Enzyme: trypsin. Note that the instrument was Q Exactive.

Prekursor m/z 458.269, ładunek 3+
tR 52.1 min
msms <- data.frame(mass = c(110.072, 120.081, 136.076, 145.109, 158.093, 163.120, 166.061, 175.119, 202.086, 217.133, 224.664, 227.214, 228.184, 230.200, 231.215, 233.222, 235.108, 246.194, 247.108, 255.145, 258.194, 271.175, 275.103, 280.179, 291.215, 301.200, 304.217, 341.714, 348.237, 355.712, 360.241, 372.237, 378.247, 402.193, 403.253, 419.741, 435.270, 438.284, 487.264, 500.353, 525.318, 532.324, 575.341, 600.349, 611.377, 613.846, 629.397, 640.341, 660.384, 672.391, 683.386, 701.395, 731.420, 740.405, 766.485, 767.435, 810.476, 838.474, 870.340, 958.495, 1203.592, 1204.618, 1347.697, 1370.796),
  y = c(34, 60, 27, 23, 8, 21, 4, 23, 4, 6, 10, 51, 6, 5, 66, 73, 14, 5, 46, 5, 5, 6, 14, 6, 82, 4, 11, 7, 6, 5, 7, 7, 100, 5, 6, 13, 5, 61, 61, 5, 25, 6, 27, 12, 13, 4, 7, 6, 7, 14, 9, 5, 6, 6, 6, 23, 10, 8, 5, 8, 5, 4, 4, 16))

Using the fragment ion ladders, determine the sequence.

In neutral form, the 3+ precursor at m/z 458.269 has a mass of 1371.785 Da.

y ions: C-terminus first, starting mass water plus a proton (19.018):
y1 291.215: +272.197 = K(+144.10)
y2 438.284: +147.069 = F
y3 575.341: +137.057 = H
y4 672.391: +97.050 = P
Step from the last y ion to MH+: 700.40 = residues left unassigned

b ions read from the N-terminal end; the starting point is a proton (1.007):
b1 258.194: +257.187 = L/I with the terminal +144.10
b2 372.237: +114.043 = N
b3 487.264: +115.027 = D
b4 600.349: +113.085 = L/I
b5 701.395: +101.046 = T

The matching sequence is (itraq4)-INDLTPHFK(itraq4), which has a calculated mass of 1371.775 Da. The steps do not tell L from I, so the letters chosen there are not shown by the ladders.

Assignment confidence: probable
Fragment assignments: [(291.215, "y1"), (487.264, "b3"), (438.284, "y2"), (120.081, "imm. F"), (110.072, "imm. H"), (575.341, "y3"), (145.109, "whole tag"), (672.391, "y4"), (600.349, "b4"), (683.386, "b5-H2O"), (372.237, "b2"), (258.194, "b1"), (230.200, "a1"), (701.395, "b5")]